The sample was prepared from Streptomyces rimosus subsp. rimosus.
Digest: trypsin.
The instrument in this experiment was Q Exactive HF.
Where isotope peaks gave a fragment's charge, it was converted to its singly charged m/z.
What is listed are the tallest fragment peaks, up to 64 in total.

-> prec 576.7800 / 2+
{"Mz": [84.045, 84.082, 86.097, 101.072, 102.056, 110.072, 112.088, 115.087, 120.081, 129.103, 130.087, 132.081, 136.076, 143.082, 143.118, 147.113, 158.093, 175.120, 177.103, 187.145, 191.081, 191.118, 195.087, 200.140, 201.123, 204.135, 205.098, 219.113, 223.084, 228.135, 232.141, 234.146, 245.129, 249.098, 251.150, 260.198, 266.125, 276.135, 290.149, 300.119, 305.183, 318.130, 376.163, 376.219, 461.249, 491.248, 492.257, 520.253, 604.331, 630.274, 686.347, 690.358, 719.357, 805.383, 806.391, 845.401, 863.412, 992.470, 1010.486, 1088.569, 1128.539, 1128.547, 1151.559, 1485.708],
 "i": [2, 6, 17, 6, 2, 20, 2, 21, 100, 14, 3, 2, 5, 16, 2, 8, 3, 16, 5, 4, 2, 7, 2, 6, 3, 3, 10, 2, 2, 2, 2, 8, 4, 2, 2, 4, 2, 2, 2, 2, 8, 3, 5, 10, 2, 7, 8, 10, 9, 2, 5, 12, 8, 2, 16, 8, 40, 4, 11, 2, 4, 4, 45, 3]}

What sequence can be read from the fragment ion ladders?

Precursor record: m/z 576.7800 | charge 2+ | neutral mass 1151.545 Da.

Take water plus a proton (19.018) as the start and read the y series from the C-terminus:
y1 147.113: +128.095 = K
y2 234.146: +87.033 = S
y3 305.183: +71.037 = A
y4 376.219: +71.036 = A
y5 491.248: +115.029 = D
y6 604.331: +113.083 = L/I
y7 719.357: +115.026 = D
y8 806.391: +87.034 = S
y9 863.412: +57.021 = G
y10 1010.486: +147.074 = F
The last y ion falls 142.07 short of MH+, which corresponds to perhaps A + A

b series, N-terminal end first, starting from the mass of a proton (1.007):
b2 143.082: +142.075 = perhaps A + A
b3 290.149: +147.067 = F

From these steps alone: <gap 142.075>FGSDLDAASK. L = Leu or Ile.

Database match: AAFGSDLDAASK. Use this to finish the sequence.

142.075 Da is AA, whose residues add up to 142.074.
Whole peptide: calculated 1151.546 Da, measured 1151.545.

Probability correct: 0.99
Annotated peaks: 84.082 is imm K-NH3, 86.097 is imm L/I, 115.087 is a2+, 120.081 is imm F, 129.103 is y1-H2O+, 130.087 is y1-NH3+, 143.082 is b2+, 147.113 is y1+, 177.103 is int(FG-CO), 191.118 is int(AF-CO), 205.098 is int(FG), 219.113 is int(AF), 234.146 is y2+, 276.135 is int(AFG), 290.149 is b3+, 305.183 is y3+, 376.219 is y4+, 491.248 is y5+, 604.331 is y6+, 719.357 is y7+, 806.391 is y8+, 845.401 is y9-H2O+, 863.412 is y9+, 992.470 is y10-H2O+, 1010.486 is y10+